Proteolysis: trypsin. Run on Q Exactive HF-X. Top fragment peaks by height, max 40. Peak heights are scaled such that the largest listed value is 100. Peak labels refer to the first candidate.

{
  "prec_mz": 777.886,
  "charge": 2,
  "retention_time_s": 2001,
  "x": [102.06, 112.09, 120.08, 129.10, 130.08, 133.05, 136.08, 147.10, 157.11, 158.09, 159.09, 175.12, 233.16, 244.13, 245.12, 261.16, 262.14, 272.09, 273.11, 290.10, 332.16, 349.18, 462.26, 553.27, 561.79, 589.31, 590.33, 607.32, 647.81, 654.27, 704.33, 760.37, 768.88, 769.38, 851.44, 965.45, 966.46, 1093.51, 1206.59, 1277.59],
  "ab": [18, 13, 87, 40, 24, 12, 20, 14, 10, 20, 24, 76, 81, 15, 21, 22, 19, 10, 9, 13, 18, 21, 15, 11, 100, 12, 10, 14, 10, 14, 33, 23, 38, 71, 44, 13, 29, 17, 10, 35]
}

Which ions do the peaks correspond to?
561.79 (y9^2), 120.08 (immonium F), 233.16 (a2), 175.12 (y1), 769.38 (precursor-NH3^2), 851.44 (y7), 768.88 (precursor-H2O^2), 1277.59 (y11-NH3), 704.33 (b6), 966.46 (y8), 261.16 (b2), 245.12 (y2-NH3), 349.18 (y3), 158.09 (y1-NH3), 332.16 (y3-NH3), 1093.51 (b9), 112.09 (immonium R-NH3), 965.45 (b8), 589.31 (b5), 553.27 (y9-NH3^2), 590.33 (y5), 157.11 (y1-H2O), 1206.59 (b10), 647.81 (y11^2)

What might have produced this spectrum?
FLGDRDFNQLSSR
Estimated probability: 99%